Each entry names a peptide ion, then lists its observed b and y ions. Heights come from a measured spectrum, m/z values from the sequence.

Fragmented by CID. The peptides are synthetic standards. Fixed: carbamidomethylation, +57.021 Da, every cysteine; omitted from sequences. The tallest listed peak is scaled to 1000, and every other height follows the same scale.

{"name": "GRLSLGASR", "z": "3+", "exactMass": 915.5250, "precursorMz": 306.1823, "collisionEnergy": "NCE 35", "peakList": [[131.58, 1, "y2^2"], [164.11, 1, "b3^2"], [167.10, 67, "y3^2"], [175.12, 25, "y1"], [195.61, 550, "y4^2"], [207.63, 15, "b4^2"], [214.13, 5, "b2"], [252.15, 89, "y5^2"], [262.15, 255, "y2"], [264.17, 590, "b5^2"], [292.68, 239, "b6^2"], [327.21, 23, "b3"], [328.20, 250, "b7^2"], [333.19, 233, "y3"], [352.21, 8, "y7^2"], [390.21, 1000, "y4"], [414.25, 132, "b4"], [430.26, 1, "y8^2"], [503.29, 19, "y5"], [527.33, 460, "b5"], [584.35, 27, "b6"], [590.33, 1, "y6"], [655.39, 1, "b7"]]}

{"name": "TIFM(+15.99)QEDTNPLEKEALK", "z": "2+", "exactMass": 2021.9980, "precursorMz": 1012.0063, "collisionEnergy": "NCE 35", "peakList": [[331.23, 56, "y3"], [362.21, 37, "b3"], [460.28, 107, "y4"], [464.28, 3, "y8^2"], [509.24, 37, "b4"], [521.30, 12, "y9^2"], [588.37, 236, "y5"], [629.34, 12, "y11^2"], [637.30, 45, "b5"], [693.86, 4, "y12^2"], [717.41, 125, "y6"], [766.34, 75, "b6"], [782.37, 60, "b13^2"], [830.50, 34, "y7"], [831.41, 164, "y14^2"], [846.89, 53, "b14^2"], [881.37, 215, "b7"], [882.41, 216, "b15^2"], [904.94, 1000, "y15^2"], [927.55, 652, "y8"], [938.95, 54, "b16^2"], [961.48, 61, "y16^2"], [982.42, 47, "b8"], [1041.59, 245, "y9"], [1096.46, 103, "b9"], [1142.64, 667, "y10"], [1193.51, 16, "b10"], [1257.67, 407, "y11"], [1306.60, 28, "b11"], [1386.71, 291, "y12"], [1435.64, 97, "b12"], [1514.77, 126, "y13"], [1563.74, 18, "b13"], [1661.81, 38, "y14"], [1692.78, 117, "b14"], [1763.82, 119, "b15"], [1808.87, 24, "y15"], [1876.90, 66, "b16"]]}

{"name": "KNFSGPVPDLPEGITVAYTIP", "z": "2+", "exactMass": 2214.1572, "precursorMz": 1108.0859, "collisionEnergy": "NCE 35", "peakList": [[390.21, 3, "b3"], [477.25, 6, "b4"], [493.27, 5, "y4"], [528.28, 2, "b10^2"], [534.27, 14, "b5"], [564.30, 5, "y5"], [631.32, 24, "b6"], [641.33, 1, "b12^2"], [663.37, 2, "y6"], [726.38, 7, "b14^2"], [730.39, 210, "b7"], [764.42, 6, "y7"], [776.90, 1, "b15^2"], [826.44, 40, "b16^2"], [827.44, 12, "b8"], [861.96, 52, "b17^2"], [877.50, 11, "y8"], [934.52, 55, "y9"], [942.47, 64, "b9"], [943.49, 132, "b18^2"], [994.01, 271, "b19^2"], [1050.55, 1000, "b20^2"], [1055.55, 149, "b10"], [1063.57, 51, "y10"], [1152.60, 5, "b11"], [1160.62, 55, "y11"], [1273.70, 12, "y12"], [1281.65, 23, "b12"], [1338.67, 10, "b13"], [1388.73, 5, "y13"], [1451.75, 33, "b14"], [1485.78, 52, "y14"], [1552.80, 13, "b15"], [1584.85, 5, "y15"], [1651.87, 29, "b16"], [1681.90, 5, "y16"], [1722.91, 15, "b17"], [1738.93, 4, "y17"], [1825.96, 1, "y18"], [1885.97, 9, "b18"], [1973.03, 5, "y19"], [1987.02, 4, "b19"]]}

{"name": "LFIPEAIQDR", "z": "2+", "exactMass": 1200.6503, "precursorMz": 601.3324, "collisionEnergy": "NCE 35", "peakList": [[175.12, 4, "y1"], [261.16, 338, "b2"], [290.15, 5, "y2"], [366.19, 1, "y6^2"], [374.24, 191, "b3"], [414.71, 241, "y7^2"], [418.20, 23, "y3"], [471.26, 240, "y8^2"], [471.30, 240, "b4"], [531.29, 21, "y4"], [544.79, 10, "y9^2"], [671.38, 18, "b6"], [731.37, 14, "y6"], [784.46, 19, "b7"], [828.42, 1000, "y7"], [912.52, 8, "b8"], [941.51, 103, "y8"], [1027.55, 8, "b9"], [1088.57, 3, "y9"]]}

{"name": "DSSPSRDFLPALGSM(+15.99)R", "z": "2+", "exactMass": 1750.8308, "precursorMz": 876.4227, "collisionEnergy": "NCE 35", "peakList": [[290.10, 1, "b3"], [322.15, 1, "y2"], [387.15, 2, "b4"], [409.19, 1, "y3"], [466.21, 11, "y4"], [474.18, 1, "b5"], [503.24, 1, "b9^2"], [504.27, 4, "y9^2"], [551.76, 4, "b10^2"], [579.29, 6, "y5"], [587.28, 1, "b11^2"], [630.28, 42, "b6"], [643.82, 2, "b12^2"], [650.33, 3, "y6"], [672.33, 1, "b13^2"], [683.35, 36, "y12^2"], [715.85, 2, "b14^2"], [731.88, 20, "y13^2"], [745.31, 120, "b7"], [747.38, 50, "y7"], [775.39, 21, "y14^2"], [789.37, 6, "b15^2"], [818.91, 1000, "y15^2"], [860.47, 23, "y8"], [892.38, 7, "b8"], [1005.46, 64, "b9"], [1007.53, 87, "y9"], [1102.52, 3, "b10"], [1122.56, 27, "y10"], [1173.55, 18, "b11"], [1278.66, 1, "y11"], [1286.64, 23, "b12"], [1343.66, 9, "b13"], [1365.69, 2, "y12"], [1430.69, 4, "b14"], [1462.75, 3, "y13"], [1549.78, 1, "y14"], [1577.73, 19, "b15"]]}

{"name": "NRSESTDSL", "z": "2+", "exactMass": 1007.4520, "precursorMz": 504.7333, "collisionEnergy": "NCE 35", "peakList": [[219.13, 238, "y2"], [244.12, 1, "b4^2"], [271.15, 136, "b2"], [287.63, 1, "b5^2"], [334.16, 80, "y3"], [338.16, 4, "b6^2"], [358.18, 29, "b3"], [395.67, 52, "b7^2"], [435.21, 76, "y4"], [439.19, 970, "b8^2"], [487.23, 1000, "b4"], [522.24, 136, "y5"], [574.26, 159, "b5"], [651.28, 20, "y6"], [675.31, 226, "b6"], [738.32, 128, "y7"], [790.33, 506, "b7"], [877.36, 451, "b8"], [894.42, 1, "y8"]]}

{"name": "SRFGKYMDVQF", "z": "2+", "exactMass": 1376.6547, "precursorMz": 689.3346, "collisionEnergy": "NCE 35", "peakList": [[244.14, 11, "b2"], [294.14, 90, "y2"], [370.20, 10, "b6^2"], [391.21, 24, "b3"], [393.21, 44, "y3"], [448.23, 38, "b4"], [465.72, 26, "y7^2"], [493.23, 45, "b8^2"], [494.23, 107, "y8^2"], [508.24, 53, "y4"], [542.77, 262, "b9^2"], [576.33, 102, "b5"], [606.80, 1000, "b10^2"], [639.28, 121, "y5"], [739.39, 18, "b6"], [802.34, 23, "y6"], [870.43, 18, "b7"], [930.44, 15, "y7"], [985.46, 28, "b8"], [987.46, 16, "y8"], [1084.52, 140, "b9"], [1134.53, 5, "y9"], [1212.58, 91, "b10"], [1290.63, 2, "y10"]]}

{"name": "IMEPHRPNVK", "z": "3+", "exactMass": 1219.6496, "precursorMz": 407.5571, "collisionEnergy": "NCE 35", "peakList": [[147.11, 18, "y1"], [180.62, 2, "y3^2"], [229.14, 4, "y4^2"], [245.13, 132, "b2"], [246.18, 23, "y2"], [304.65, 2, "b5^2"], [307.19, 17, "y5^2"], [360.22, 8, "y3"], [374.17, 45, "b3"], [375.72, 73, "y6^2"], [382.70, 21, "b6^2"], [424.25, 301, "y7^2"], [431.22, 2, "b7^2"], [457.28, 24, "y4"], [471.23, 25, "b4"], [488.25, 20, "b8^2"], [488.77, 1000, "y8^2"], [537.78, 26, "b9^2"], [554.29, 981, "y9^2"], [608.29, 5, "b5"], [613.38, 8, "y5"], [750.44, 5, "y6"], [764.39, 1, "b6"], [847.49, 6, "y7"], [861.44, 1, "b7"], [975.48, 1, "b8"]]}

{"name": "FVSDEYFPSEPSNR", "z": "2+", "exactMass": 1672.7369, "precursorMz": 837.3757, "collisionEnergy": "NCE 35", "peakList": [[247.14, 3, "b2"], [289.16, 5, "y2"], [334.18, 8, "b3"], [376.19, 7, "y3"], [449.20, 22, "b4"], [467.22, 2, "y8^2"], [473.25, 433, "y4"], [578.25, 46, "b5"], [602.29, 38, "y5"], [613.28, 2, "y10^2"], [689.32, 41, "y6"], [714.31, 64, "y12^2"], [741.31, 146, "b6"], [763.84, 4, "y13^2"], [786.37, 1000, "y7"], [888.38, 432, "b7"], [933.44, 317, "y8"], [985.43, 18, "b8"], [1072.46, 22, "b9"], [1096.51, 120, "y9"], [1201.50, 288, "b10"], [1225.55, 31, "y10"], [1298.56, 2, "b11"], [1340.58, 17, "y11"], [1385.59, 2, "b12"], [1427.61, 56, "y12"], [1499.63, 7, "b13"]]}

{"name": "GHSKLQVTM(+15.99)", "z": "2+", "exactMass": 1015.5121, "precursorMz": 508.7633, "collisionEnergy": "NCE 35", "peakList": [[166.05, 647, "y1"], [195.09, 605, "b2"], [205.61, 2, "b4^2"], [262.15, 10, "b5^2"], [267.10, 717, "y2"], [282.12, 103, "b3"], [326.18, 38, "b6^2"], [366.17, 227, "y3"], [368.21, 4, "y6^2"], [410.21, 114, "b4"], [411.72, 97, "y7^2"], [426.24, 918, "b8^2"], [480.25, 206, "y8^2"], [494.23, 347, "y4"], [523.30, 146, "b5"], [607.31, 179, "y5"], [651.36, 353, "b6"], [735.41, 289, "y6"], [750.43, 852, "b7"], [822.44, 1000, "y7"], [851.47, 867, "b8"]]}

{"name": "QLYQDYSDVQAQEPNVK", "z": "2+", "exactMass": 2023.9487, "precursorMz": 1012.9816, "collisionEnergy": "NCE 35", "peakList": [[360.22, 35, "y3"], [405.21, 92, "b3"], [457.24, 1000, "y8^2"], [457.28, 1000, "y4"], [533.27, 43, "b4"], [564.29, 3, "y10^2"], [586.32, 454, "y5"], [648.30, 92, "b5"], [689.34, 11, "y12^2"], [714.38, 330, "y6"], [746.85, 4, "y13^2"], [785.42, 923, "y7"], [810.88, 32, "y14^2"], [811.36, 129, "b6"], [892.41, 330, "y15^2"], [898.39, 68, "b7"], [913.47, 965, "y8"], [948.95, 20, "y16^2"], [1012.54, 17, "y9"], [1013.42, 8, "b8"], [1112.49, 248, "b9"], [1127.57, 456, "y10"], [1214.60, 957, "y11"], [1240.55, 231, "b10"], [1311.59, 166, "b11"], [1377.66, 570, "y12"], [1439.64, 259, "b12"], [1492.69, 405, "y13"], [1568.69, 457, "b13"], [1620.75, 163, "y14"], [1665.74, 5, "b14"], [1779.78, 12, "b15"], [1783.81, 135, "y15"], [1878.85, 52, "b16"], [1896.90, 1, "y16"]]}

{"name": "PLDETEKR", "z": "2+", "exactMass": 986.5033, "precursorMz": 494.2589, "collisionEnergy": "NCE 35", "peakList": [[175.12, 232, "y1"], [211.14, 172, "b2"], [267.16, 18, "y4^2"], [303.21, 692, "y2"], [326.17, 230, "b3"], [331.68, 32, "y5^2"], [389.19, 209, "y6^2"], [407.20, 25, "b7^2"], [432.26, 86, "y3"], [445.73, 439, "y7^2"], [455.21, 225, "b4"], [533.30, 231, "y4"], [556.26, 55, "b5"], [662.35, 306, "y5"], [685.30, 349, "b6"], [777.37, 1000, "y6"], [813.40, 141, "b7"], [890.46, 139, "y7"]]}